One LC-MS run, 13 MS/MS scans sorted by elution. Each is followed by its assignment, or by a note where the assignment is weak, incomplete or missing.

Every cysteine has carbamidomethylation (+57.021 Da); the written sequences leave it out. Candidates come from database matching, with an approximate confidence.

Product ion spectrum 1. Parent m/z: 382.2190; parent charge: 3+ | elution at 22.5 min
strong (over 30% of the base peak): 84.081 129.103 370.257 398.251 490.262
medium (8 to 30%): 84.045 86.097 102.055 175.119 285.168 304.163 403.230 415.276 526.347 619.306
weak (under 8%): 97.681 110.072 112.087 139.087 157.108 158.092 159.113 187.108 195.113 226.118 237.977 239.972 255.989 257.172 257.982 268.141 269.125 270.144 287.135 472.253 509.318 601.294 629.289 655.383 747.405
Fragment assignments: 175.119 (y1+ +R), 304.163 (y2+ +E), 403.230 (y3+ +V), 490.262 (y4+ +S), 619.306 (y5+ +E), 747.405 (y6+ +K), 285.168 (b2+ +RQ), 398.251 (b3+ +L), 526.347 (b4+ +K), 655.383 (b5+ +E), 157.108 (y1-H2O+), 158.092 (y1-NH3+), 287.135 (y2-NH3+), 472.253 (y4-H2O+), 601.294 (y5-H2O+), 268.141 (b2-NH3+), 509.318 (b4-NH3+), 257.172 (a2+), 370.257 (a3+), 159.113 (SV-CO internal), 187.108 (SV internal), 84.045 (immonium E-H2O), 84.081 (immonium K-NH3), 86.097 (immonium L/I), 102.055 (immonium E), 112.087 (immonium R-NH3)
Sequence: RQLKESVER
Conf.: 0.99
Other possibilities: none found
Molecular formula: C47H85N17O16; Error: -0.7 ppm; Matched intensity: 70%; Bond coverage: 7 of 8

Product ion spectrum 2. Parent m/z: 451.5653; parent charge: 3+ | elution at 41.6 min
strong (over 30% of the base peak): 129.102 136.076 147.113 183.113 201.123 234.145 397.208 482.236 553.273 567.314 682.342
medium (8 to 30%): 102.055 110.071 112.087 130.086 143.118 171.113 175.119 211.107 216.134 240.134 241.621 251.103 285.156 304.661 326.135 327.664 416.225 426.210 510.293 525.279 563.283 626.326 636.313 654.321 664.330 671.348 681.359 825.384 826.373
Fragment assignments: 147.113 (y1+ +K), 234.145 (y2+ +S), 397.208 (y3+ +Y), 510.293 (y4+ +L), 567.314 (y5+ +G), 681.359 (y6+ +N), 129.102 (y1-H2O+), 130.086 (y1-NH3+), 216.134 (y2-H2O+), 664.330 (y6-NH3+), 211.107 (b2-H2O+), 326.135 (b3-H2O+), 482.236 (b4-H2O+), 241.621 (b4-H2O++), 553.273 (b5-H2O+), 654.321 (b6-H2O+), 327.664 (b6-H2O++), 825.384 (b8-H2O+), 826.373 (b8-NH3+), 102.055 (a1+), 201.123 (a2+), 143.118 (GL-CO internal), 171.113 (GL internal), 251.103 (YS internal), 285.156 (NGL internal), 112.087 (immonium R-NH3), 136.076 (immonium Y)
Sequence: EVDRATNGLYSK
Conf.: 0.99
Other possibilities: none found
Molecular formula: C57H93N17O21; Error: +0.6 ppm; Matched intensity: 77%; Bond coverage: 6 of 11

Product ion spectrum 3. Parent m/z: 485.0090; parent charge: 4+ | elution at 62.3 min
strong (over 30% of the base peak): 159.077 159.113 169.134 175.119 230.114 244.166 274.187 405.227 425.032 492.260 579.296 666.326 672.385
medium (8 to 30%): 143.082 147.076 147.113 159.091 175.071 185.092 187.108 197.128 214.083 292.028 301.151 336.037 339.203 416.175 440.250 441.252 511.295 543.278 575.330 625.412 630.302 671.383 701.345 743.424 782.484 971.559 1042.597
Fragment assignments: 175.119 (y1+ +R), 274.187 (y2+ +V), 405.227 (y3+ +M), 492.260 (y4+ +S), 579.296 (y5+ +S), 666.326 (y6+ +S), 159.077 (b2+ +SA), 230.114 (b3+ +A), 301.151 (b4+ +A), 416.175 (b5+ +D), 1042.597 (b11+), 441.252 (b9-NH3++), 143.082 (AA internal), 147.076 (SS-CO internal), 175.071 (SS internal)
Sequence: SAAADKKLLGSSAASSSMVR
Conf.: 0.99
Other possibilities: none found
Molecular formula: C79H141N25O29S; Error: +1.1 ppm; Matched intensity: 54%; Bond coverage: 11 of 19

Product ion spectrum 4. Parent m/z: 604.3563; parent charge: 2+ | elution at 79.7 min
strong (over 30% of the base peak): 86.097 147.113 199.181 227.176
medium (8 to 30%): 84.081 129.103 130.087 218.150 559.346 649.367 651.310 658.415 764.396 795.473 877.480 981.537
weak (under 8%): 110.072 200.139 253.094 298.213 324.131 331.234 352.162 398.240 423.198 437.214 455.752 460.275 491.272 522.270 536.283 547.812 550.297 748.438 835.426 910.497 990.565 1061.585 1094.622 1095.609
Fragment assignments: 147.113 (y1+ +K), 218.150 (y2+ +A), 331.234 (y3+ +L), 460.275 (y4+ +E), 559.346 (y5+ +V), 658.415 (y6+ +V), 795.473 (y7+ +H), 398.240 (y7++), 910.497 (y8+ +D), 455.752 (y8++), 981.537 (y9+ +A), 491.272 (y9++), 1094.622 (y10+ +L), 547.812 (y10++), 227.176 (b2+ +IL), 298.213 (b3+ +A), 550.297 (b5+ +DH), 649.367 (b6+ +V), 748.438 (b7+ +V), 877.480 (b8+ +E), 990.565 (b9+ +L), 129.103 (y1-H2O+), 130.087 (y1-NH3+), 200.139 (y2-H2O+), 199.181 (a2+), 253.094 (DH internal), 324.131 (ADH internal), 352.162 (DHV internal), 423.198 (ADHV internal), 437.214 (LADH internal), 84.081 (immonium K-NH3), 86.097 (immonium L/I), 110.072 (immonium H)
Sequence: ILADHVVELAK
Conf.: 0.99
Other possibilities: none found
Molecular formula: C55H94N14O16; Error: +0.7 ppm; Matched intensity: 92%; Bond coverage: 10 of 10

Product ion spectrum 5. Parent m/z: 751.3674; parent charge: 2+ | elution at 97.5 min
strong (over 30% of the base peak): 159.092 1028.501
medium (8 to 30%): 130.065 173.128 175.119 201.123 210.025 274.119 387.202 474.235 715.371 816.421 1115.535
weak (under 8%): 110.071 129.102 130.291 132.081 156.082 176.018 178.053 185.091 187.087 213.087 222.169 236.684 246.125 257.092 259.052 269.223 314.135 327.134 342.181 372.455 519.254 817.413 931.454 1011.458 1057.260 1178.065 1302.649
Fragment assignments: 175.119 (y1+ +R), 519.254 (y4+ +TQD), 715.371 (y6+ +PV), 816.421 (y7+ +T), 931.454 (y8+ +D), 1028.501 (y9+ +P), 1115.535 (y10+ +S), 201.123 (b2+ +SL), 387.202 (b3+ +W), 474.235 (b4+ +S), 173.128 (a2+), 185.091 (SP internal), 213.087 (PD internal), 246.125 (WS-CO internal), 274.119 (WS internal), 314.135 (PDT internal), 159.092 (immonium W)
Sequence: SLWSPDTPVTQDR
Conf.: 0.99
Other possibilities: none found
Molecular formula: C65H100N18O23; Error: -0.4 ppm; Matched intensity: 76%; Bond coverage: 8 of 12

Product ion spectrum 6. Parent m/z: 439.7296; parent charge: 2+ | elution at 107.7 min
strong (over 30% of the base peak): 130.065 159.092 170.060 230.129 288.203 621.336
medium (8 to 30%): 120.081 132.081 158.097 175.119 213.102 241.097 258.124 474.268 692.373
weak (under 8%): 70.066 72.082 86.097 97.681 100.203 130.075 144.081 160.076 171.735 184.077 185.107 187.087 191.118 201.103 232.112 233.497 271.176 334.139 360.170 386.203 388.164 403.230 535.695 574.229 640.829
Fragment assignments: 175.119 (y1+ +R), 288.203 (y2+ +I), 403.230 (y3+ +D), 474.268 (y4+ +A), 621.336 (y5+ +F), 692.373 (y6+ +A), 258.124 (b2+ +WA), 271.176 (y2-NH3+), 386.203 (y3-NH3+), 230.129 (a2+), 334.139 (FAD internal), 86.097 (immonium L/I), 120.081 (immonium F), 159.092 (immonium W)
Sequence: WAFADIR
Conf.: 0.99
Other possibilities: none found
Molecular formula: C42H59N11O10; Error: +0.0 ppm; Matched intensity: 62%; Bond coverage: 6 of 6

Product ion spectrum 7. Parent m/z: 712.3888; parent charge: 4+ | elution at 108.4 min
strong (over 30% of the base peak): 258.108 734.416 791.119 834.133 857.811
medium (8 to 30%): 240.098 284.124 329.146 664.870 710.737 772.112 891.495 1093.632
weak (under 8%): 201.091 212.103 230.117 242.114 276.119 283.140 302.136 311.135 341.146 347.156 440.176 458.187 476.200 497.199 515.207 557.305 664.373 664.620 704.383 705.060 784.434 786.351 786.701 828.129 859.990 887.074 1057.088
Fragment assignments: 557.305 (y5+), 784.434 (y7+ +NL), 1093.632 (y10+ +PLV), 859.990 (y15++), 710.737 (y19+++), 734.416 (y20+++ +A), 772.112 (y21+++ +I), 791.119 (y22+++ +G), 834.133 (y23+++ +E), 857.811 (y24+++ +A), 891.495 (y25+++ +T), 276.119 (b3+ +SST), 347.156 (b4+ +A), 476.200 (b5+ +E), 1057.088 (y19-NH3++), 258.108 (b3-H2O+), 329.146 (b4-H2O+), 458.187 (b5-H2O+), 515.207 (b6-H2O+), 284.124 (TAE-H2O internal), 302.136 (TAE internal)
Sequence: SSTAEGIAPSARPFPQRPLVNLPGVER
Conf.: 0.90
Other possibilities: none found
Molecular formula: C125H204N38O38; Error: +2.2 ppm; Matched intensity: 81%; Bond coverage: 11 of 26

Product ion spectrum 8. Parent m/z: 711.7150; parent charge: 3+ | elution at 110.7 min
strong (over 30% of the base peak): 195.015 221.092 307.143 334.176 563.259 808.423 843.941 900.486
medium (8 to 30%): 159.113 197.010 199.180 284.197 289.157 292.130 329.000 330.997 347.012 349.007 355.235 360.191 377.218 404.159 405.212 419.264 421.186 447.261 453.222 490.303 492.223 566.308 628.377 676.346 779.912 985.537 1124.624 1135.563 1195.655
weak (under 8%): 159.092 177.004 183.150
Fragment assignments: 307.143 (y2+ +CK), 421.186 (y3+ +N), 492.223 (y4+ +A), 563.259 (y5+ +A), 676.346 (y6+ +I), 1135.563 (y11+), 779.912 (y15++), 808.423 (y16++ +G), 843.941 (y17++ +A), 900.486 (y18++ +L), 985.537 (y20++ +GI), 221.092 (b2+ +YG), 334.176 (b3+ +I), 447.261 (b4+ +L), 404.159 (y3-NH3+), 419.264 (a4+), 284.197 (GIL internal), 292.130 (SGF internal), 355.235 (GILA internal), 405.212 (SGFI internal)
Sequence: YGILAGPARVPASGFIAANCK
Conf.: 0.99
Other possibilities: none found
Molecular formula: C96H153N27O26S; Error: +1.4 ppm; Matched intensity: 60%; Bond coverage: 12 of 20

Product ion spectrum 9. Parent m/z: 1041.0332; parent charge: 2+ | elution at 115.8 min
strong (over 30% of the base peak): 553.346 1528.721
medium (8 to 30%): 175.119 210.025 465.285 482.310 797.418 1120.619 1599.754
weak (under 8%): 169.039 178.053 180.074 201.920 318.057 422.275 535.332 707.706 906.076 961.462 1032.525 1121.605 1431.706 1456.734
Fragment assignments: 175.119 (y1+ +R), 482.310 (y4+ +PPL), 553.346 (y5+ +A), 1120.619 (y11+), 797.418 (y14++ +MWR), 961.462 (b8+), 1528.721 (b14+), 1599.754 (b15+ +A), 465.285 (y4-NH3+), 1032.525 (parent-NH3++)
Sequence: LTSADMWRPNALGDAPPLR
Conf.: 0.90
Other possibilities: none found
Molecular formula: C91H145N27O27S; Error: -0.3 ppm; Matched intensity: 84%; Bond coverage: 5 of 18

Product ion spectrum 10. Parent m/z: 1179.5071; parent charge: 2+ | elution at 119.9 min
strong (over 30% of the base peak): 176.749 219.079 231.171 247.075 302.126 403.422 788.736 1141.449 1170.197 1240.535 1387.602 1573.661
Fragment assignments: 1141.449 (y9+), 1240.535 (y10+ +V), 1387.602 (y11+ +F), 1573.661 (y13+ +DA), 247.075 (b2+ +DM), 219.079 (a2+)
Sequence: DMVEPGGVDAFVNNDCTYAQR
Conf.: 0.90
Other possibilities: none found
Molecular formula: C98H148N28O36S2; Error: -2.4 ppm; Matched intensity: 57%; Bond coverage: 5 of 20

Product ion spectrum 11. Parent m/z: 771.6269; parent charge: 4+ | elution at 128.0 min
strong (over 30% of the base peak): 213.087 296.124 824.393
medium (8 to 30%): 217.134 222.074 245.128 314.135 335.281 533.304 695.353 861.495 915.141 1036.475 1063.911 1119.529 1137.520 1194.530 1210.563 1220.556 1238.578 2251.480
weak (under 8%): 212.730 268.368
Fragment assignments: 533.304 (y5+), 695.353 (b5+), 824.393 (b6+ +E), 1036.475 (b8+ +PD), 1137.520 (b9+ +T), 1238.578 (b10+ +T), 1220.556 (b10-H2O+), 213.087 (PD internal), 217.134 (PF-CO internal), 245.128 (PF internal), 296.124 (PDT-H2O internal), 314.135 (PDT internal)
Sequence: YRDFIEPDTTPFEEVFRSPSHGSLTR
Conf.: 0.60
Other possibilities: none found

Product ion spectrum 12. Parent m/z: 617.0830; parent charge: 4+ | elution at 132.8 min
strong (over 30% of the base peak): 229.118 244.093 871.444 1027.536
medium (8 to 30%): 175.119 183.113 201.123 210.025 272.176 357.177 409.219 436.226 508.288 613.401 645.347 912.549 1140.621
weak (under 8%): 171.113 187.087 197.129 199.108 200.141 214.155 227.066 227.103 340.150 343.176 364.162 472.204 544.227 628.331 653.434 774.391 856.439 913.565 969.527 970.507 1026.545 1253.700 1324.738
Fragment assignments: 175.119 (y1+ +R), 409.219 (y3+ +SF), 508.288 (y4+ +V), 645.347 (y5+ +H), 774.391 (y6+ +E), 871.444 (y7+ +P), 436.226 (y7++), 970.507 (y8+ +V), 1027.536 (y9+ +G), 1140.621 (y10+ +I), 1253.700 (y11+ +L), 1324.738 (y12+ +A), 229.118 (b2+ +ID), 357.177 (b3+ +Q), 340.150 (b3-NH3+), 201.123 (a2+), 171.113 (IG internal), 197.129 (VP internal), 199.108 (PE-CO internal), 200.141 (AK internal), 227.103 (PE internal), 244.093 (DQ internal), 364.162 (PEH internal), 472.204 (DQLD internal)
Sequence: IDQLDLDEAKALIGVPEHVSFR
Conf.: 0.99
Other possibilities: none found
Molecular formula: C110H177N29O35; Error: +2.7 ppm; Matched intensity: 75%; Bond coverage: 13 of 21

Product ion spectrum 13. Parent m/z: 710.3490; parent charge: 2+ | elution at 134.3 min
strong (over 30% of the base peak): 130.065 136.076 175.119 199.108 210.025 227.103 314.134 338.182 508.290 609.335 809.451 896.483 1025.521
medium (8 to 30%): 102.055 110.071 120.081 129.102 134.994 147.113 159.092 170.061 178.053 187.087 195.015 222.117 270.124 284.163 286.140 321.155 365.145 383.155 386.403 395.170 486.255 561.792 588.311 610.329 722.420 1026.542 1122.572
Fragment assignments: 175.119 (y1+ +R), 338.182 (y2+ +Y), 508.290 (y4+ +GI), 609.335 (y5+ +T), 722.420 (y6+ +I), 809.451 (y7+ +S), 896.483 (y8+ +S), 1025.521 (y9+ +E), 1122.572 (y10+ +P), 561.792 (y10++), 395.170 (b3+ +(-17.03)-QWP), 321.155 (y2-NH3+), 270.124 (a2+), 199.108 (PE-CO internal), 227.103 (PE internal), 314.134 (PES internal), 102.055 (immonium E), 136.076 (immonium Y), 159.092 (immonium W)
Sequence: (-17.03)-QWPESSITGIYR
Conf.: 0.99
Other possibilities: none found
Molecular formula: C65H94N16O20; Error: +0.3 ppm; Matched intensity: 69%; Bond coverage: 9 of 11

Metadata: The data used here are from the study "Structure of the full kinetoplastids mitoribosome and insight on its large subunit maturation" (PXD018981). The study's record names Leishmania tarentolae and Trypanosoma cruzi cruzi. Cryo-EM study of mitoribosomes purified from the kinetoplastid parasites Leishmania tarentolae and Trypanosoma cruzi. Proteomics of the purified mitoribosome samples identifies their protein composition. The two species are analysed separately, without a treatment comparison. Proteins were cut into peptides with trypsin. Recorded on Q Exactive.